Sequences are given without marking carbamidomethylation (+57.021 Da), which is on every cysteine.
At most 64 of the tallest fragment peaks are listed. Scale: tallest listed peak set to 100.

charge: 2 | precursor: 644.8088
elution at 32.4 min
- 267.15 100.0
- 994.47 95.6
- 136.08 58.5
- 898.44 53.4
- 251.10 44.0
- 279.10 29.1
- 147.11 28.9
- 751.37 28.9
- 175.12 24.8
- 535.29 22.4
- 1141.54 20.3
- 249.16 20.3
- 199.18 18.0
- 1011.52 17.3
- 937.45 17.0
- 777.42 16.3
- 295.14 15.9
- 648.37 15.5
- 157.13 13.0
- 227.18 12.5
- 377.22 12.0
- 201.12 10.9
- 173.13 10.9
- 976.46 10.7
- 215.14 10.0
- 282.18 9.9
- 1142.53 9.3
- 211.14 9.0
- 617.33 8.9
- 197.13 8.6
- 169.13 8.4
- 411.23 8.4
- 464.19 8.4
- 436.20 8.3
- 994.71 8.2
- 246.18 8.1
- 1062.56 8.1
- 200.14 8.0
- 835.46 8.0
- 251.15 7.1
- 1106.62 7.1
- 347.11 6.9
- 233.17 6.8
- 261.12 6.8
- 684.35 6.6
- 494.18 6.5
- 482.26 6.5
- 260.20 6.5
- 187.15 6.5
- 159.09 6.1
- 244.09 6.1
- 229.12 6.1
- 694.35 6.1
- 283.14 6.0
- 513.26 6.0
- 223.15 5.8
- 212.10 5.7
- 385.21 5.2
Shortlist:
1. FFGCELGTMVK (almost certain, 99%)
PTMs: only the fixed ones; Formula: C58H89N13O16S2; Monoisotopic mass: 1287.5992 Da; Share of listed intensity explained: 38%; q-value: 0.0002; Stretches of unproven order: G7-T8
Peaks accounted for: a2 = 267.15, y9 = 994.47, y1 = 147.11, y5 = 535.29, y10 = 1141.54, y8 = 937.45, y7 = 777.42, b2 = 295.14, y6 = 648.37, y3 = 377.22, y9-H2O = 976.46, y2 = 246.18

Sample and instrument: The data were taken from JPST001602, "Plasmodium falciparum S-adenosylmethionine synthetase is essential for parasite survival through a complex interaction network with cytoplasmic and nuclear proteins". The study characterises S-adenosylmethionine synthetase (PfSAMS) of Plasmodium falciparum with a conditional knockdown and proximity-dependent biotin identification (BioID). Parasite lines expressing PfSAMS fused to GFP-BirA were biotin-labelled, and biotinylated proteins from schizonts or gametocytes were enriched on streptavidin and compared with controls to define the PfSAMS interaction network. Recorded for this sample: organism: Plasmodium falciparum; strain: NF54; extract: streptavidin pull-down of biotinylated proteins; method: nanoLC-MS/MS Orbitrap Exploris 480 DDA positive mode. The proteins were cleaved with trypsin. The method of fragmentation was HCD.